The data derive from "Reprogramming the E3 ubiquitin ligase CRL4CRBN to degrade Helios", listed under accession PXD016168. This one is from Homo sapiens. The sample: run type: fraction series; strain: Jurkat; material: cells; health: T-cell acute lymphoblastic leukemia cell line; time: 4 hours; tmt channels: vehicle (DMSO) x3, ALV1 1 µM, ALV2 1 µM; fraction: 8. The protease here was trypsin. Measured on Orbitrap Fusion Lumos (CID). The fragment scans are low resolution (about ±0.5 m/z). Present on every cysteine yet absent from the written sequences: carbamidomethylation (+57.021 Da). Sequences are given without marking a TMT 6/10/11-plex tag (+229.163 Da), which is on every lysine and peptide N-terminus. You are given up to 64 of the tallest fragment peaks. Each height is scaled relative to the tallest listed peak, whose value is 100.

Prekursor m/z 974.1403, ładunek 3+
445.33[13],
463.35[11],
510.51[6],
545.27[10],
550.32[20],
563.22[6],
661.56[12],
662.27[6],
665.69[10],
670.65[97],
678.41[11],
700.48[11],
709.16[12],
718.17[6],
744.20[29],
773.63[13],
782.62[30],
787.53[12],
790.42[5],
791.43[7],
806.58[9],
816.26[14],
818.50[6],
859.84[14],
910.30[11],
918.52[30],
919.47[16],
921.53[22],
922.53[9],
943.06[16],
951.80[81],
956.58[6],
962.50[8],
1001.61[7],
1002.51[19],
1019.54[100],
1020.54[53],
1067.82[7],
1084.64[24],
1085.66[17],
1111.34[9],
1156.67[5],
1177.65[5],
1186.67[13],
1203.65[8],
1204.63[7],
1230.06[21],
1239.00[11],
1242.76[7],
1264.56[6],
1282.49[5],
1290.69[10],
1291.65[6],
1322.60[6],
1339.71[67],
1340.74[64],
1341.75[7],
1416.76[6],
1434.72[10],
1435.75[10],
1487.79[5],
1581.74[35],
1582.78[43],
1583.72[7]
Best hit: QSPGTSMTPSSGSFPSAYDQQSSK
Chance of being right: 99%
Modifications: only the fixed ones
Explained intensity: 83%
What each peak is:
445.33	b2
463.35	y2
550.32	y3
670.65	y10²⁺
678.41	y4
700.48	b5
709.16	b13-H2O²⁺
718.17	b13²⁺
744.20	y11²⁺
782.62	b14-H2O²⁺
787.53	b6 or y12²⁺
791.43	b14²⁺
806.58	y5
816.26	y13²⁺
859.84	y14²⁺
918.52	b7
919.47	b7+i
921.53	y6
922.53	y6+i
951.80	y16²⁺
1001.61	b8-H2O
1019.54	b8
1020.54	b8+i
1067.82	y18²⁺
1084.64	y7
1085.66	y7+i
1111.34	y19²⁺
1203.65	b10
1204.63	b10+i
1239.00	y22²⁺
1242.76	y9
1282.49	y23²⁺
1290.69	b11
1291.65	b11+i
1322.60	y10-NH3
1339.71	y10
1340.74	y10+i
1416.76	b13-H2O
1434.72	b13
1435.75	b13+i
1581.74	b14
1582.78	b14+i